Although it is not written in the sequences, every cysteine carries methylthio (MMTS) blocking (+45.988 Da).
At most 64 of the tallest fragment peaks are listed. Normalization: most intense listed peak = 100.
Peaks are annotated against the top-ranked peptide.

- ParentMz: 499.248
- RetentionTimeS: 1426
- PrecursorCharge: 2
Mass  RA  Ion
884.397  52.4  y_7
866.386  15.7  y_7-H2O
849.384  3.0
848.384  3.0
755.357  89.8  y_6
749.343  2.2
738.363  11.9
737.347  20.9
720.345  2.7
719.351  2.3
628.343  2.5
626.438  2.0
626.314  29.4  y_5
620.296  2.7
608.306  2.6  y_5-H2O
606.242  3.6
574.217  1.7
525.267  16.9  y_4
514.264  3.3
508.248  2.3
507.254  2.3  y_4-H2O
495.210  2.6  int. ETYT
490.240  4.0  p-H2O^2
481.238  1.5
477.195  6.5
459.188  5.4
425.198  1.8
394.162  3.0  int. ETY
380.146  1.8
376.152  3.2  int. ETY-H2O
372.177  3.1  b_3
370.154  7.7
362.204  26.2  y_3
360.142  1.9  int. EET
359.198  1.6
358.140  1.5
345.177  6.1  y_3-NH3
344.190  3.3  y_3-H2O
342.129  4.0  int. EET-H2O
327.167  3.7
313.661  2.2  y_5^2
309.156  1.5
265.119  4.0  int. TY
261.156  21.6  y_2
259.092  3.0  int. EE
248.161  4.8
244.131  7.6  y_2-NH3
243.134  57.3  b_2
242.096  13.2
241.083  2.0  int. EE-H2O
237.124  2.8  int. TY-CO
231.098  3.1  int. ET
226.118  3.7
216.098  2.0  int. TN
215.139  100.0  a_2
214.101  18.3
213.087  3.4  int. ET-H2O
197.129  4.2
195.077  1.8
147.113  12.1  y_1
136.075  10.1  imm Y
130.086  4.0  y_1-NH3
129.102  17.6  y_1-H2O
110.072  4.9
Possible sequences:
#1 LEETYTNK	0.99
Modified residues: none; Intensity explained: 78%; Bonds covered: 7 of 7; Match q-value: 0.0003; Protein's organism: Rattus norvegicus; Order not shown by the fragments: none

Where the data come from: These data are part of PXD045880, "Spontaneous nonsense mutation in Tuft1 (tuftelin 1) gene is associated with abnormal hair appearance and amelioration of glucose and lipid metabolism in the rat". Sampled organism(s): Rattus norvegicus. Experimental condition: strain: BXH6 recombinant inbred; material: liver; genotype: wild type. The digest was prepared with trypsin. For these measurements the instrument was Orbitrap Exploris 480 and fragmentation was done by HCD.